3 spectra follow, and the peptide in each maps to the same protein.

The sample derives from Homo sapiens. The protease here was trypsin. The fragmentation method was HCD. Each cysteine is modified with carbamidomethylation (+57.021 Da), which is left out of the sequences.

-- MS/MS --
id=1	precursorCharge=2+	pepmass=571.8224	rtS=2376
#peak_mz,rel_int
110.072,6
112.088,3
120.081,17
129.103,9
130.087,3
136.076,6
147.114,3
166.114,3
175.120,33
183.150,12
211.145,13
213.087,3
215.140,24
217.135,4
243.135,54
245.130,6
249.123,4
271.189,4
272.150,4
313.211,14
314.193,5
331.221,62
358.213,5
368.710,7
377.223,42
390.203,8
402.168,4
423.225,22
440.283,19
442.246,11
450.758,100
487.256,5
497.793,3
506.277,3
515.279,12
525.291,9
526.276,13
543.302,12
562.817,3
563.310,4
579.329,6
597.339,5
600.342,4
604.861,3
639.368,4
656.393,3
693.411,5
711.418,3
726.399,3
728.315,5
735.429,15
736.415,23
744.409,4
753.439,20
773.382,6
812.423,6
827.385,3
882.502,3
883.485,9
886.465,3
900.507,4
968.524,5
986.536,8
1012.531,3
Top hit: IEFPLPDRR
Confidence: 99%
Not ruled out: -
Matched peaks: {"450.758": "y(7)++", "331.221": "y(2)", "243.135": "b(2)", "377.223": "y(6)++", "175.120": "y(1)", "215.140": "a(2)", "736.415": "y(6)-NH3", "423.225": "int PLPD", "753.439": "y(6)", "120.081": "imm. F", "735.429": "y(6)-H2O", "313.211": "y(2)-H2O", "526.276": "y(4)-NH3", "211.145": "int PL", "515.279": "y(8)++", "543.302": "y(4)", "183.150": "int PL-CO", "442.246": "y(7)-NH3++", "525.291": "y(4)-H2O", "883.485": "y(7)-NH3", "390.203": "b(3)", "368.710": "y(6)-NH3++", "245.130": "int FP", "579.329": "int PLPDR", "812.423": "b(7)", "314.193": "y(2)-NH3", "358.213": "int FPL", "487.256": "b(4)", "968.524": "b(8)", "900.507": "y(7)", "217.135": "int FP-CO", "600.342": "b(5)", "563.310": "precursor-NH3++", "882.502": "y(7)-H2O", "112.088": "imm. R-NH3", "1012.531": "y(8)-NH3", "506.277": "y(8)-H2O++", "656.393": "y(5)", "562.817": "precursor-H2O++", "213.087": "int PD"}

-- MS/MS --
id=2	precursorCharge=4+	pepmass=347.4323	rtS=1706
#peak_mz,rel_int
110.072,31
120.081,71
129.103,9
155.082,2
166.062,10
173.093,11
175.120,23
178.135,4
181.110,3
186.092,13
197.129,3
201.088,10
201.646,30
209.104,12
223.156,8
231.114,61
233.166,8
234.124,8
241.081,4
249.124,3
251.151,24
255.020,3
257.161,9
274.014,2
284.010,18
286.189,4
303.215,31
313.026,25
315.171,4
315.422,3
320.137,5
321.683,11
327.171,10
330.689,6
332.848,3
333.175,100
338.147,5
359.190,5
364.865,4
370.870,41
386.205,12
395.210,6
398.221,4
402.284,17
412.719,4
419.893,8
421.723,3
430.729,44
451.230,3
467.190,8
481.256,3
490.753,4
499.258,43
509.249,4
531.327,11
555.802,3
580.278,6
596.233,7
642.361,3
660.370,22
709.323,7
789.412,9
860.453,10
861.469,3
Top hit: EFLHAQ[Deamidated]EEVKR
Confidence: 99%
Not ruled out: -
Matched peaks: {"333.175": "y(8)+++", "120.081": "imm. F", "430.729": "y(7)++", "499.258": "y(8)++", "370.870": "y(9)+++", "110.072": "imm. H", "303.215": "y(2)", "201.646": "y(3)++", "251.151": "int LH", "175.120": "y(1)", "660.370": "y(5)", "402.284": "y(3)", "386.205": "y(6)-H2O++", "209.104": "int HA", "531.327": "y(4)", "321.683": "y(5)-H2O++", "173.093": "int AQ[Deamidated]-CO", "860.453": "y(7)", "201.088": "int AQ[Deamidated]", "789.412": "y(6)", "257.161": "y(4)-H2O++", "419.893": "y(10)+++", "467.190": "int HAQ[Deamidated]E", "223.156": "int LH-CO", "330.689": "y(5)++", "395.210": "y(6)++", "338.147": "int HAQ[Deamidated]", "315.171": "y(10)++++", "286.189": "y(2)-NH3", "509.249": "b(4)-H2O", "398.221": "int FLH", "181.110": "int HA-CO", "421.723": "y(7)-H2O++", "451.230": "int LHAQ[Deamidated]", "555.802": "y(9)++", "315.422": "y(10)++++ M+1", "249.124": "a(2)", "642.361": "y(5)-H2O"}

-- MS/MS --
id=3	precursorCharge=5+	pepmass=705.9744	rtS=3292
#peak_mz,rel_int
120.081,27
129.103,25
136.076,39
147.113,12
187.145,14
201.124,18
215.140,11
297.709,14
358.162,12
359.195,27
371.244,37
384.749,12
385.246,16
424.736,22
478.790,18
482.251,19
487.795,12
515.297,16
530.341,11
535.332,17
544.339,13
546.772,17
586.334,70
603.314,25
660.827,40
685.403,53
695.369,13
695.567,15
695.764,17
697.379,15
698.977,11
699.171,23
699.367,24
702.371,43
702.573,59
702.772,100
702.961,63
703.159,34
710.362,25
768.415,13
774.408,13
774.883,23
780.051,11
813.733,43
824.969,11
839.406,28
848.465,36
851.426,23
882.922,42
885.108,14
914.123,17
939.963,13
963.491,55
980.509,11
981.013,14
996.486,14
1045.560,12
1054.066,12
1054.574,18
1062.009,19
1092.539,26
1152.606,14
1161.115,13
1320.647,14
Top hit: QKRLIFSTITSKMNLSEEVDLEDYVARPDK
Confidence: 99%
Not ruled out: -
Matched peaks: {"702.772": "precursor-NH3^5 M+1", "586.334": "y(5)", "702.573": "precursor-NH3^5", "963.491": "y(8)", "685.403": "y(6)", "702.371": "precursor-H2O^5", "813.733": "y(21)+++", "882.922": "y(15)++", "660.827": "y(11)++", "136.076": "imm. Y", "848.465": "y(7)", "839.406": "y(14)++", "359.195": "y(3)", "120.081": "imm. F", "1092.539": "y(9)", "710.362": "y(12)++", "129.103": "y(1)-H2O", "603.314": "y(10)++", "774.883": "y(13)++", "851.426": "y(22)+++", "424.736": "y(7)++", "1062.009": "y(18)++", "482.251": "y(8)++", "478.790": "b(8)-H2O++", "201.124": "int LS", "1054.574": "b(18)++ M+1", "535.332": "b(9)-H2O++", "546.772": "y(9)++", "914.123": "y(24)+++", "515.297": "y(4)", "385.246": "b(6)-NH3++", "996.486": "y(17)++", "885.108": "y(23)+++", "1320.647": "y(11)", "187.145": "int TI-CO", "1152.606": "b(20)-NH3++", "774.408": "b(20)+++", "544.339": "b(9)++", "1161.115": "b(20)++", "147.113": "y(1)", "1045.560": "b(18)-NH3++", "487.795": "b(8)++", "1054.066": "b(18)++", "384.749": "b(6)-H2O++", "358.162": "int EEV", "215.140": "int TI", "824.969": "b(14)++", "780.051": "y(20)+++"}

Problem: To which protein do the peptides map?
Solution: 26S proteasome regulatory subunit 6B (PSMC4, P43686).

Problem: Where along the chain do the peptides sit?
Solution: EFLHAQEEVKR (71-81), IEFPLPDRR (331-339), QKRLIFSTITSKMNLSEEVDLEDYVARPDK (340-369).

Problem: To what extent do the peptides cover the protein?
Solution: Coverage 12% (50/418 residues).